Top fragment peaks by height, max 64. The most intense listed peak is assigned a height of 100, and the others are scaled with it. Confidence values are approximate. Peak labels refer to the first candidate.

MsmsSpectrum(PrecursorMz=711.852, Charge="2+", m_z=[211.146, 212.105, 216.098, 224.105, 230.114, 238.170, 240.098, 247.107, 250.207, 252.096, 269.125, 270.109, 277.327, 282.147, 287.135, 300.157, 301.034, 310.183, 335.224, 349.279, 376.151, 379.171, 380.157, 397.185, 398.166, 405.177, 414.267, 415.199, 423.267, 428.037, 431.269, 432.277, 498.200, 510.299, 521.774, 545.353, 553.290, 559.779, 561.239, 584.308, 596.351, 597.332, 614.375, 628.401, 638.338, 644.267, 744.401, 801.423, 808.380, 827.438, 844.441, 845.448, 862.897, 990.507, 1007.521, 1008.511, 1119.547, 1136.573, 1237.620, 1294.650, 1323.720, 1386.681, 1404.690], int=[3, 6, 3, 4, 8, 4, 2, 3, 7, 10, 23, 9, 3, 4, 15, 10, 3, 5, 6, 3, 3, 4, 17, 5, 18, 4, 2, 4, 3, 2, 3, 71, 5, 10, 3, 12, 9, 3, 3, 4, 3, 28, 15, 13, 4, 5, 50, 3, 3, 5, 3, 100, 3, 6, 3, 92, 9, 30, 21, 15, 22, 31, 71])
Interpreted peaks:
y2: 310.183
y3: 423.267
y4: 510.299
y5: 597.332
y6: 744.401
y7: 845.448
y8: 1008.511
y9: 1136.573
y10: 1237.620
y11: 1294.650
b3: 287.135
b4: 415.199
y7-H2O: 827.438
y8-H2O: 990.507
y9-NH3: 1119.547
y9-H2O(2+): 559.779
b3-H2O: 269.125
b3-NH3: 270.109
b4-H2O: 397.185
b4-NH3: 398.166
internal-TQ-H2O: 212.105
internal-TQ: 230.114
Match: QGTQYTFSSIER[Label:13C(6)]
Match probability: 99%
Modified residues: a heavy SILAC label on R12; Molecular formula: C55[13C]6H93N17O22; Share of listed intensity explained: 55%; Cleavages seen: 10 of 11; Organism: Homo sapiens; Neutral mass: 1421.689 Da; Order taken from the database: E11-R12

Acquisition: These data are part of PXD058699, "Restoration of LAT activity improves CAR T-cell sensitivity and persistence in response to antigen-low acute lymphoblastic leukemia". In terms of species, the sample is from Homo sapiens. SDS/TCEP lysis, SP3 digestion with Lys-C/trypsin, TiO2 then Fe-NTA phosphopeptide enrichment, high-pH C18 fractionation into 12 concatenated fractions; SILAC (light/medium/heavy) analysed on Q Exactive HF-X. The peptides result from digestion with trypsin. Run on Q Exactive HF-X. The software merged each recognised isotope cluster into one peak at charge 1.